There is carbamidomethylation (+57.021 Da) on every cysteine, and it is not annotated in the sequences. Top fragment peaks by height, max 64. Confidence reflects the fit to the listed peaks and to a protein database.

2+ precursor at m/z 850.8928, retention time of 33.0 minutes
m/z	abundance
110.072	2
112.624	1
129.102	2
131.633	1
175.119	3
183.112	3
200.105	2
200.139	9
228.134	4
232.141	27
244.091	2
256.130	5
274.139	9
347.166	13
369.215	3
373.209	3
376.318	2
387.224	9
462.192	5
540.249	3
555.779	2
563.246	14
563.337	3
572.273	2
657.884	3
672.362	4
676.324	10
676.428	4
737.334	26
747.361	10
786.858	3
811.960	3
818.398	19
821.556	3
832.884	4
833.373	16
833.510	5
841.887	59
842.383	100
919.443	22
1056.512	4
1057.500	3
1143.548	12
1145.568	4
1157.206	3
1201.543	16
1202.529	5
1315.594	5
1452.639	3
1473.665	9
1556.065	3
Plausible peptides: {"QVSAGDSHTAALTDDGR": "99%"}
PTMs: none | Theoretical neutral mass: 1699.7762 Da | Intensity explained: 75% | Cleavages seen: 14 of 16 | Source protein: Regulator of chromosome condensation (RCC1, P18754) | Protein positions: 123-139 | Neutral mass: 1699.771 Da | Residues whose order the peaks leave open: S3-A4, G5-D6
Fragment matches: 842.38 (p-NH3(2+)), 841.89 (p-H2O(2+)), 232.14 (y2), 737.33 (y15(2+)), 919.44 (y9), 818.40 (y8), 563.25 (y5), 347.17 (y3), 1143.55 (y11), 747.36 (y7), 676.32 (y6), 1473.67 (y15), 200.14 (a2), 1315.59 (y13), 462.19 (y4), 1056.51 (y10), 228.13 (b2), 1452.64 (b15-NH3), 175.12 (y1), 540.25 (b6-H2O), 786.86 (y16(2+)), 572.27 (y11(2+)), 244.09 (AGD internal), 110.07 (imm H)

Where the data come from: Sample organism: Homo sapiens. Fragmentation used: HCD.